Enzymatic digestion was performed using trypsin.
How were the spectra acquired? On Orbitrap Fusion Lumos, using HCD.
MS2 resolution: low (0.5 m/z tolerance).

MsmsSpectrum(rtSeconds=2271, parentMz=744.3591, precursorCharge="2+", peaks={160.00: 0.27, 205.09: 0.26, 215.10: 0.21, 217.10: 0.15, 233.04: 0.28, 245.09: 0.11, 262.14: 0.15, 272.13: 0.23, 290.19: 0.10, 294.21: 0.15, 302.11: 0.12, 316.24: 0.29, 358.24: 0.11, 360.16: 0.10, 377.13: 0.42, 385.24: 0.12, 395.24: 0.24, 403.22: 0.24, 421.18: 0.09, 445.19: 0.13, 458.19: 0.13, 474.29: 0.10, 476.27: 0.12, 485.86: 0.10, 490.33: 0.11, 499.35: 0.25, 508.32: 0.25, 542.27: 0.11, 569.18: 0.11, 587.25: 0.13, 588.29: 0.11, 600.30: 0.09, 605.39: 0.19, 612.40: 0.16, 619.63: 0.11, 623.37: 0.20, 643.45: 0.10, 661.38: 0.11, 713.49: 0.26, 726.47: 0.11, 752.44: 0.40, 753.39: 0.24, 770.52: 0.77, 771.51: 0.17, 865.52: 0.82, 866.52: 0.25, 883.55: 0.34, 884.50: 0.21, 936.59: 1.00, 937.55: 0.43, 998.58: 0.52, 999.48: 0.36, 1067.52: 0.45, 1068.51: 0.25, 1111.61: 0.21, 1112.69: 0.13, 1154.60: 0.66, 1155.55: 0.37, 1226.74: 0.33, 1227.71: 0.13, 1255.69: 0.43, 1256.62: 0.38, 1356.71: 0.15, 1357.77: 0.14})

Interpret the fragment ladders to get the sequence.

Taking the precursor at m/z 744.3591 with its charge of 2+, we get a neutral mass of 1486.704 Da.

Starting from water plus a proton (19.018), the y series reads from the C-terminus:
y2 294.21: +275.19 = a mass that would fit F + K/Q, or K/Q + M(+15.99)
y3 395.24: +101.03 = T
y4 508.32: +113.08 = L/I
y5 623.37: +115.05 = D
y6 752.44: +129.07 = E
y7 865.52: +113.08 = L/I
y8 936.59: +71.07 = A
y9 1067.52: +130.93 = M
y10 1154.60: +87.08 = S
y11 1255.69: +101.09 = T
y12 1356.71: +101.02 = T
Going from the last y ion to the whole peptide (MH+): 131.00 = M

b fragments, read from the N-terminus, starting with one proton (1.007):
b2 233.04: +232.03 = a mass that would fit C + E, or M + T
b4 421.18: +188.14 = a mass that would fit G + M, or S + T

Reading, N- to C-terminus: MTTSMALEDLT{275.19} (unresolved stretches are given as masses). Read L as L or I.

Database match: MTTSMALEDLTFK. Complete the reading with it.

275.19: FK, 275.163 by calculation
Whole peptide: calculated 1486.705 Da, measured 1486.704.

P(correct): 0.99
Peak annotations: a(2) 205.09; b(2)-H2O 215.10; b(2) 233.04; y(2) 294.21; b(3)-H2O 316.24; y(6)²⁺ 377.13; y(3) 395.24; b(4)-H2O 403.22; b(4) 421.18; y(4)-H2O 490.33; y(4) 508.32; y(5)-H2O or b(6)-H2O 605.39; y(5) 623.37; y(6) 752.44; y(6) isotope 753.39; y(7) 865.52; y(7) isotope 866.52; y(8) 936.59; y(8) isotope 937.55; y(9) 1067.52; y(9) isotope 1068.51; y(10) 1154.60; y(10) isotope 1155.55; y(11) 1255.69; y(11) isotope 1256.62; y(12) 1356.71; y(12) isotope 1357.77